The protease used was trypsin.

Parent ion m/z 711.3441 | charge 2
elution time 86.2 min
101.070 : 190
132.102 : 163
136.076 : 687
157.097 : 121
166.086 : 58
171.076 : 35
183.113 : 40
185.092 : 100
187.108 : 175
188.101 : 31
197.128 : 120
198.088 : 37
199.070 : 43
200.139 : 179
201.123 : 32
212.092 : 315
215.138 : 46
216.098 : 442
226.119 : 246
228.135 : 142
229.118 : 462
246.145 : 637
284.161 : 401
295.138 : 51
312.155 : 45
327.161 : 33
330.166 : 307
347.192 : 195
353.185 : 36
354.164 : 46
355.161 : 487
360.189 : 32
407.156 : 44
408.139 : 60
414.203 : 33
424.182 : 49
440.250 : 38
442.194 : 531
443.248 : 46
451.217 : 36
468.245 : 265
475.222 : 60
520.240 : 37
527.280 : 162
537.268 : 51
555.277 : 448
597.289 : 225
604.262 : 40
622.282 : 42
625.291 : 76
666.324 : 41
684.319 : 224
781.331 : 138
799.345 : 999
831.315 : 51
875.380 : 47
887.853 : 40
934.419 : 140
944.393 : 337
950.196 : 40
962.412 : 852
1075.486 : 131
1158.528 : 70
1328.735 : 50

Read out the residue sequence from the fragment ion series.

Precursor: m/z 711.3441; charge: 2+; neutral mass: 1420.674 Da.

y-ion series, C-terminus onward, starting at 19.018 (water plus a proton):
y1 132.102: +113.084 = L/I
y2 246.145: +114.043 = N
y3 347.192: +101.047 = T
From the last y ion to the whole peptide (MH+): 1074.49 = an unresolved gap

Series: b; read from: N-terminus; start: a proton (1.007):
b2 185.092: +184.085 = possibly P + S (order not shown)
b4 442.194: +257.102 = possibly A + W, or C(+57.02) + P, or E + Q (order not shown)
b5 555.277: +113.083 = L/I
b6 684.319: +129.042 = E
b7 799.345: +115.026 = D
b8 962.412: +163.067 = Y
b9 1075.486: +113.074 = L/I
From the final b ion to the full peptide (MH+, water subtracted): 328.18 = an unresolved gap

Putting the steps together: [gap 184.085][gap 257.102]LEDYLTNL. This is not a full sequence. L = Leu or Ile.

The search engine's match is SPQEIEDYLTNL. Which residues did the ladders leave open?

184.085: SP, 184.085 by calculation
257.102: QE, 257.101 by calculation
Whole peptide: calculated 1420.672 Da, measured 1420.674.

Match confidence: confident
Peak labels: 132.102 = y1, 246.145 = y2, 347.192 = y3, 185.092 = b2, 442.194 = b4, 555.277 = b5, 684.319 = b6, 799.345 = b7, 962.412 = b8, 1075.486 = b9, 228.135 = y2-H2O, 229.118 = y2-NH3, 330.166 = y3-NH3, 443.248 = y4-NH3, 295.138 = b3-H2O, 424.182 = b4-H2O, 537.268 = b5-H2O, 781.331 = b7-H2O, 944.393 = b8-H2O, 1158.528 = b10-H2O, 157.097 = a2, 527.280 = a5, 934.419 = a8, 188.101 = internal TN-CO, 197.128 = internal LT-H2O, 198.088 = internal TN-H2O, 215.138 = internal LT, 216.098 = internal TN, 226.119 = internal PQ, 355.161 = internal PQE, 408.139 = internal EDY, 468.245 = internal PQEI, 597.289 = internal PQEIE, 101.070 = imm(Q), 136.076 = imm(Y)